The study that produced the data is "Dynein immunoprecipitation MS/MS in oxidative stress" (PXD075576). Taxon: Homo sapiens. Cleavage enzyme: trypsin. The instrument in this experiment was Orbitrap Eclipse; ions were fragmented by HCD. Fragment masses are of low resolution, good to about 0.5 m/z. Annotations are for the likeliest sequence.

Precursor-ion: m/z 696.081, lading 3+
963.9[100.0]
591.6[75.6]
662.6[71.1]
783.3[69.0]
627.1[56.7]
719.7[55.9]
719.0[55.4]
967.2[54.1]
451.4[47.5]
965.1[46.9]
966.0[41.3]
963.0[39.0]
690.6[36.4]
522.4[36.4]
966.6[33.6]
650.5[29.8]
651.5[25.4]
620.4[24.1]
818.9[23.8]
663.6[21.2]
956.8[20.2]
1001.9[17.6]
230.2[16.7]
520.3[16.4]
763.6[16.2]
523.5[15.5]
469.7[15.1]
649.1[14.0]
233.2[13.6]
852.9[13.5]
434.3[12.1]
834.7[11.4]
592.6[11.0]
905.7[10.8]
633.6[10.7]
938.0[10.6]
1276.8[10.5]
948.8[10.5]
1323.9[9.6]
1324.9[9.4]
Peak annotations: y1-NH3+ 434.3; y1+ 451.4; b3++ 469.7; y2+ 522.4; y2+ iso1 523.5; b5++ 591.6; b6++ 627.1; y3+ 650.5; b7++ 662.6; b8++ 719.0; y4+ 763.6; b9++ 783.3; b10++ 818.9; y5+ 834.7; y6+ 905.7; b7+ 1323.9; b7+ iso1 1324.9
Top candidate: (tmtpro)-K(tmtpro)AEEDAALQAK(tmtpro)
Confidence in the match: 99%
Modifications: a TMTpro tag on the N-terminus, a TMTpro tag on K1 and a TMTpro tag on K11; Molecular formula: C73[13C]21H159N17[15N]6O28; Cleavages seen: 7 of 10; Species: Homo sapiens